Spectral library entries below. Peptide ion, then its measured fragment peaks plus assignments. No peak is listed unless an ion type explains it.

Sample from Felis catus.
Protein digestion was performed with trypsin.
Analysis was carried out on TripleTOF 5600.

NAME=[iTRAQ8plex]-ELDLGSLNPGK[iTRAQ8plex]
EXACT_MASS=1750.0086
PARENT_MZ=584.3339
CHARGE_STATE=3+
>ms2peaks
305.21 | 34 (intact tag)
406.26 | 9 (a1)
434.25 | 87 (b1)
451.32 | 100 (y1)
508.33 | 40 (y2)
519.34 | 10 (a2)
547.33 | 31 (b2)
605.39 | 19 (y3)
662.36 | 86 (b3)
719.42 | 52 (y4)
775.44 | 9 (b4)
832.48 | 20 (b5)
832.50 | 12 (y5)
901.49 | 29 (b6-18)
919.49 | 24 (b6)
Confidence: 90%

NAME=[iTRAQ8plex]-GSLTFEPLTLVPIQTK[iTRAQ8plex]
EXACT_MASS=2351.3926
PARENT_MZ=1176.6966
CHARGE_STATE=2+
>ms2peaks
305.21 | 4 (intact tag)
362.23 | 6 (b1)
431.25 | 3 (b2-18)
449.26 | 9 (b2)
451.32 | 8 (y1)
534.35 | 3 (a3)
544.34 | 4 (b3-18)
552.35 | 10 (y2)
562.35 | 13 (b3)
645.38 | 5 (b4-18)
663.39 | 11 (b4)
680.42 | 6 (y3)
792.46 | 3 (b5-18)
810.47 | 12 (b5)
890.56 | 70 (y5)
939.50 | 62 (b6)
989.63 | 7 (y6)
1149.63 | 5 (b8)
1232.69 | 3 (b9-18)
1250.68 | 3 (b9)
1363.76 | 6 (b10)
1413.89 | 16 (y10)
1462.84 | 27 (b11)
2352.39 | 100 (precursor)
Confidence: 99%

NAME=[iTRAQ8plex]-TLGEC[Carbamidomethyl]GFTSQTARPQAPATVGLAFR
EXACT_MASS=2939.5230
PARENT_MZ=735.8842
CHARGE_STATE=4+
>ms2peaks
133.04 | 27 (Imm-C(cam))
158.09 | 19 (y1-17)
175.12 | 62 (y1)
187.07 | 26 (int(GE))
218.06 | 25 (int(C[Carbamidomethyl]G))
297.15 | 24 (int(PQA))
305.16 | 24 (y2-17)
305.21 | 36 (intact tag)
376.20 | 20 (y3-17)
393.23 | 17 (y3)
406.26 | 78 (b1)
491.35 | 19 (a2)
501.34 | 28 (b2-18)
519.34 | 82 (b2)
563.34 | 86 (y5)
576.36 | 86 (b3)
662.40 | 34 (y6)
705.42 | 55 (b4)
727.90 | 16 (y14^2+)
763.44 | 30 (y7)
834.48 | 38 (y8)
865.44 | 24 (b5)
922.45 | 100 (b6)
931.54 | 62 (y9)
936.52 | 51 (y18^2+)
1069.51 | 16 (b7)
1227.70 | 64 (y12)
1454.85 | 36 (y14)
1555.89 | 32 (y15)
1683.92 | 49 (y16)
1752.97 | 22 (y17-18)
1770.95 | 92 (y17)
1853.99 | 18 (y18-18)
1871.99 | 68 (y18)
2019.04 | 19 (y19)
2076.10 | 21 (y20)
Confidence: 99%